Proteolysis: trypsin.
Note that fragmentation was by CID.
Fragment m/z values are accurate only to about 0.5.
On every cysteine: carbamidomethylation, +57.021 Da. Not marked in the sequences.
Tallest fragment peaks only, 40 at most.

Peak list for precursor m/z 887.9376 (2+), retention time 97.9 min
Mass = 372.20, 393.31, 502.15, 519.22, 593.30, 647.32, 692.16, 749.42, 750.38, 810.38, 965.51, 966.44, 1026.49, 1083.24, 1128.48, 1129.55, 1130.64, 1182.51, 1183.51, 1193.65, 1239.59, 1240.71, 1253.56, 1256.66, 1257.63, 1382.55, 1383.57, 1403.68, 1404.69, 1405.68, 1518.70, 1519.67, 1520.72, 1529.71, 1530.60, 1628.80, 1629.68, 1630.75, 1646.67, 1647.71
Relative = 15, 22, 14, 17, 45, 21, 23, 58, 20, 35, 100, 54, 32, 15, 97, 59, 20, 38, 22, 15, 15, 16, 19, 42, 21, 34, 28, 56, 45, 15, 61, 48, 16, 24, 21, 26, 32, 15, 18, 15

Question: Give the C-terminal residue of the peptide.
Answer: Lysine, K.

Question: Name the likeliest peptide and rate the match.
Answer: KQDFQYSEGVAEFVK, 0.99

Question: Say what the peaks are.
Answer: b_3 372.20, y_3 393.31, b_4-NH3 502.15, b_4 519.22, y_5 593.30, b_5 647.32, y_7 749.42, y_7 iso1 750.38, b_6 810.38, y_9 965.51, y_9 iso1 966.44, b_8 1026.49, y_10 1128.48, y_10 iso1 1129.55, b_10 1182.51, b_10 iso1 1183.51, y_11-NH3 1239.59, b_11 1253.56, y_11 1256.66, y_11 iso1 1257.63, b_12 1382.55, b_12 iso1 1383.57, y_12 1403.68, y_12 iso1 1404.69, y_13 1518.70, y_13 iso1 1519.67, b_13 1529.71, b_13 iso1 1530.60, b_14 1628.80, y_14 1646.67, y_14 iso1 1647.71

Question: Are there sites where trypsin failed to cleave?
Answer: Cleavage did not occur after K1; the total is 1.

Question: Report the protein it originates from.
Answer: DNA gyrase subunit B (gyrB, Q6MRR8, Bdellovibrio bacteriovorus), residues 217 to 231.

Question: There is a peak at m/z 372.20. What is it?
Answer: At m/z 372.20: b_3, corresponding to the first 3 residues (KQD), charge 1+.

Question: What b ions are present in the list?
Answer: b3, b4, b5, b6, b8, b10, b11, b12, b13 and b14.